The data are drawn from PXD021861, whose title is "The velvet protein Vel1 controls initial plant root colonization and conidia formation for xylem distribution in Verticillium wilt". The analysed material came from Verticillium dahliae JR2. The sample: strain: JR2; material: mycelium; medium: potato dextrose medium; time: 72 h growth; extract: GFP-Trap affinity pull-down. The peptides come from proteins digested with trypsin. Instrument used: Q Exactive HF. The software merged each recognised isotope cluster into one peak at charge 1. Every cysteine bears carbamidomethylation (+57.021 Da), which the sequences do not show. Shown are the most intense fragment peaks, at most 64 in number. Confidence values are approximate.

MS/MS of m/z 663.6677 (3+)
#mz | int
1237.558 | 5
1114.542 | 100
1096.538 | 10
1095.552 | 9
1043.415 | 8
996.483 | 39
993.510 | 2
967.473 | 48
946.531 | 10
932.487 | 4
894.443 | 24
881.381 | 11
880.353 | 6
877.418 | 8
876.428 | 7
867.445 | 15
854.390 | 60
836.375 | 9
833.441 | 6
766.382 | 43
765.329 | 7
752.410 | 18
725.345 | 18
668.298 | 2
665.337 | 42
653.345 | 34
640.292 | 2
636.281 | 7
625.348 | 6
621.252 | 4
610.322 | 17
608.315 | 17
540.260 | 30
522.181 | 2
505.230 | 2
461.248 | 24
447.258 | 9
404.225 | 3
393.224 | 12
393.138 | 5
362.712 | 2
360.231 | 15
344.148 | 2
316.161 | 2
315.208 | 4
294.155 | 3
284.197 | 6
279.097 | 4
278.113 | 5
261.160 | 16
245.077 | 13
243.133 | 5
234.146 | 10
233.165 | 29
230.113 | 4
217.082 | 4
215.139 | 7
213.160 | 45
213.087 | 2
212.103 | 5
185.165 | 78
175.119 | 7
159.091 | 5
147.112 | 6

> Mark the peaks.
| m/z | ion |
|---|---|
| 175.119 | y1 |
| 212.103 | internal GAT-H2O |
| 230.113 | internal GAT |
| 294.155 | b3 |
| 316.161 | y3-NH3 |
| 344.148 | internal VDE |
| 393.224 | b4 |
| 404.225 | y4 |
| 461.248 | y5 |
| 540.260 | b5 |
| 608.315 | y6 |
| 625.348 | a6 |
| 653.345 | b6 |
| 665.337 | y7 |
| 752.410 | b7 |
| 766.382 | y8 |
| 867.445 | b8 |
| 876.428 | y9-H2O |
| 877.418 | y9-NH3 |
| 894.443 | y9 |
| 932.487 | b9-CH4SO |
| 993.510 | y10 |
| 996.483 | b9 |
| 1095.552 | b10 |

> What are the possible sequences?
HGVVM[Oxidation]IVDEVQTGFGATGR
Chance of being right: 0.99
Runners-up: none

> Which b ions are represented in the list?
b3, b4, b5, b6, b7, b8, b9 and b10.